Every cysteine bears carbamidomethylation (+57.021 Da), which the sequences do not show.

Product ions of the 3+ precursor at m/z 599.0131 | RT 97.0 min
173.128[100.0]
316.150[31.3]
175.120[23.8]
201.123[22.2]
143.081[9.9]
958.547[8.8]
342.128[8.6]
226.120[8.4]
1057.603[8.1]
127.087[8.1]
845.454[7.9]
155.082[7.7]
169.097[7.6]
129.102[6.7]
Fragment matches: b2+ 143.081, y1+ 175.120, int. GPA 226.120, y7+ 845.454, y8+ 958.547, y9+ 1057.603
Call: AAVGPATAVVLLSHVAYR - very likely
Error: +1.3 ppm; Matched intensity: 26%; Backbone bonds with an ion: 5 of 17; Order taken from the database: V3-V9, L12-Y17

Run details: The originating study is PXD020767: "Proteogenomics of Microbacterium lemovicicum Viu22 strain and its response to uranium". Sample from Microbacterium sp. LEw-1055. Recorded for this sample: strain: Viu22. The peptides result from digestion with trypsin. Spectra were acquired on Q Exactive HF.